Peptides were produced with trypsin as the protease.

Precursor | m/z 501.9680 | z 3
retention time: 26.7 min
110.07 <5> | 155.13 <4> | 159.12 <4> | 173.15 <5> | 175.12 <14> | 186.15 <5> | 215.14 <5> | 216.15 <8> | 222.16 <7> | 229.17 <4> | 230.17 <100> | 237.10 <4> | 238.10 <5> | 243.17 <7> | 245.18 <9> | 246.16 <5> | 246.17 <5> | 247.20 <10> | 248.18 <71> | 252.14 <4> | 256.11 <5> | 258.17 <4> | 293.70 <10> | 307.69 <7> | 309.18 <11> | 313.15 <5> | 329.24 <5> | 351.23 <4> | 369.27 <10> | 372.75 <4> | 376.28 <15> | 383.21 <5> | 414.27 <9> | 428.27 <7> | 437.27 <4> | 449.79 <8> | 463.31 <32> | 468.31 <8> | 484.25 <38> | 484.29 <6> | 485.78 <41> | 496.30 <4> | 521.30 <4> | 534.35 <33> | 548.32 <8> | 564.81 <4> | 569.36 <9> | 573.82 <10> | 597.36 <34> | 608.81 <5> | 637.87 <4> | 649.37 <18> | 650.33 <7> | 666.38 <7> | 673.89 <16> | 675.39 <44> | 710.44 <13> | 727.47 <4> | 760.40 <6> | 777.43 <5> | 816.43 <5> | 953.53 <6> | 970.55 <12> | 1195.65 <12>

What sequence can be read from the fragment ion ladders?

From precursor m/z 501.9680 and charge 3+, the neutral mass comes to 1502.882 Da.

Stepping through the y ions from the C-terminus, beginning from water plus a proton (19.018):
y1 376.28: +357.26 = K(+229.16)
y2 463.31: +87.03 = S
y3 534.35: +71.04 = A
y4 649.37: +115.02 = D
y5 777.43: +128.06 = Q
Beyond the last y ion, up to the whole peptide (MH+): 726.46 = a gap, not read here

The b ions, taken from the N-terminus, build up from a proton (1.007):
b1 329.24: +328.23 = V with the terminal +229.16
b(n) 727.47: +398.23 = a gap, not read here
b(n) 970.55: +243.08 = a gap, perhaps D + Q, or E + N
From the end of the b ladder to the whole peptide (MH+, less water): 515.33 = a gap, not read here

So far the sequence reads (tmt)-V<gap 398.23>QDASK(tmt), with masses in place of the unread parts.

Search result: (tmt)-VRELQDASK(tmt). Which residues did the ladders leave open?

- REL: calculated 398.228, observed 398.23
Whole peptide: calculated 1502.882 Da, measured 1502.882.

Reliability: 99%
Peak annotations: 230.17 is cleaved tag | 243.17 is b2 2+ | 307.69 is b3 2+ | 329.24 is b1 | 376.28 is y1 | 428.27 is b5 2+ | 463.31 is y2 | 468.31 is b2-NH3 | 485.78 is b6 2+ | 496.30 is precursor-NH3 3+ | 521.30 is b7 2+ | 534.35 is y3 | 564.81 is b8 2+ | 597.36 is b3-NH3 | 649.37 is y4 | 710.44 is b4-NH3 | 727.47 is b4 | 760.40 is y5-NH3 | 777.43 is y5 | 953.53 is b6-NH3 | 970.55 is b6